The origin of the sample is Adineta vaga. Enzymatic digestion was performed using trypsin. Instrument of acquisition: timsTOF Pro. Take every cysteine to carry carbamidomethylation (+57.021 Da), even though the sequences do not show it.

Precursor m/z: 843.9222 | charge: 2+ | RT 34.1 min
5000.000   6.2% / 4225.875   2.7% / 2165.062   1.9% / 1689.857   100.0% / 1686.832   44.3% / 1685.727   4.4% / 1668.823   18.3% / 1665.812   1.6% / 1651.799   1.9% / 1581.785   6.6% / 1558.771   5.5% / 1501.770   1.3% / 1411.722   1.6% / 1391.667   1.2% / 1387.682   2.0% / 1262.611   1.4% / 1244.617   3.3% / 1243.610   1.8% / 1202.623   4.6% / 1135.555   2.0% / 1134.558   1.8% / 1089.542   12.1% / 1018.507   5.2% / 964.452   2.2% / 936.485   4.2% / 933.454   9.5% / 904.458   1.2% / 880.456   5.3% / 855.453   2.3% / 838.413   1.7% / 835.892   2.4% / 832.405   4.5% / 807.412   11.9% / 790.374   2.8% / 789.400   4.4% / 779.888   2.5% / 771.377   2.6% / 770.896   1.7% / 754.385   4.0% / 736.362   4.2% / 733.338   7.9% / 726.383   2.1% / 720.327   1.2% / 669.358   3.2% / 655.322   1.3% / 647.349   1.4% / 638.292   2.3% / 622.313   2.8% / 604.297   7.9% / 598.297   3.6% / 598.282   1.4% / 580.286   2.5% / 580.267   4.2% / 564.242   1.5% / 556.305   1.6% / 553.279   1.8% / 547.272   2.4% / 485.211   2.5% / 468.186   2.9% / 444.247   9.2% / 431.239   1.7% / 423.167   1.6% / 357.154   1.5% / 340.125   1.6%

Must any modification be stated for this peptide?
Negative.

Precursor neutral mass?
1685.830 Da, found by subtracting 1.00728 from the m/z and multiplying the difference by 2.

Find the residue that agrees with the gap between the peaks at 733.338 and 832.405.
A residue mass of 99.068, that of valine (V), matches the observed gap of 99.067.

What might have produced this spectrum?
GAGNGQLGVTVEGPSESK - firm

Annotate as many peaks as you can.
y_5+ at 547.272, y_6+ at 604.297, y_7+ at 733.338, y_8+ at 832.405, y_9+ at 933.454, y_11+ at 1089.542, y_12+ at 1202.623, y_15+ at 1501.770, y_16+ at 1558.771, y_16++ at 779.888, b_5+ at 357.154, b_6+ at 485.211, b_7+ at 598.297, b_8+ at 655.322, b_9+ at 754.385, y_16-NH3++ at 771.377, b_5-NH3+ at 340.125, b_6-NH3+ at 468.186, b_7-H2O+ at 580.286, b_8-NH3+ at 638.292, b_10-NH3+ at 838.413, b_11-H2O+ at 936.485, prec+ at 1686.832